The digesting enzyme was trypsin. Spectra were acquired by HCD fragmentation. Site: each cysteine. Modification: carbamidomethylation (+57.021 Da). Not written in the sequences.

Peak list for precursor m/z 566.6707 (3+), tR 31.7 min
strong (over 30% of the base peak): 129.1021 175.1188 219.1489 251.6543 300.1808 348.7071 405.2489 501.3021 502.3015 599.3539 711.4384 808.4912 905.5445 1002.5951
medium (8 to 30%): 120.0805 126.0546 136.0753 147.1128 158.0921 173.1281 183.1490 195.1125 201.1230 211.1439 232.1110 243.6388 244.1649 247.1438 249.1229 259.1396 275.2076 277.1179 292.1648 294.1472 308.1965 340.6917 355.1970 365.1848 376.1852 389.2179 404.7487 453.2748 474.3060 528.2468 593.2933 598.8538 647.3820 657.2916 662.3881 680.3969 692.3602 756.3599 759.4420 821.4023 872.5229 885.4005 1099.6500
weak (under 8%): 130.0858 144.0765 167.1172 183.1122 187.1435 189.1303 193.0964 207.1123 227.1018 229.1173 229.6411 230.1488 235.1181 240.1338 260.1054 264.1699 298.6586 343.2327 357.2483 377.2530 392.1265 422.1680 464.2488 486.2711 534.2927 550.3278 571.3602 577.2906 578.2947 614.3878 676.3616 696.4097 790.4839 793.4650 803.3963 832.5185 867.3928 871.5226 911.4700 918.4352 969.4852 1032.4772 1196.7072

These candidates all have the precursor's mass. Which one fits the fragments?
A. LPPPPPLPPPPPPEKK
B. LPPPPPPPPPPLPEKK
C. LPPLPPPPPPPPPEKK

B; LPPPPPPPPPPLPEKK.

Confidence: very likely, 95%
Fragment ions:
y1 147.1128
y2 275.2076
y4 501.3021
y5 614.3878
y6 711.4384
y7 808.4912
y7++ 404.7487
y8 905.5445
y8++ 453.2748
y9 1002.5951
y10 1099.6500
y10++ 550.3278
y11 1196.7072
y11++ 598.8538
y12++ 647.3820
b2 211.1439
b3 308.1965
b4 405.2489
b5 502.3015
b6 599.3539
b7 696.4097
b8 793.4650
y1-H2O 129.1021
y1-NH3 130.0858
y7-H2O 790.4839
a2 183.1490
a4 377.2530
a5 474.3060
a6 571.3602
internal PP-CO 167.1172
internal PP 195.1125
internal PE 227.1018
internal PPP 292.1648
internal PEK 355.1970
internal PPPP 389.2179
internal PPPPP 486.2711
internal PPLPE 534.2927
internal PPLPEK 662.3881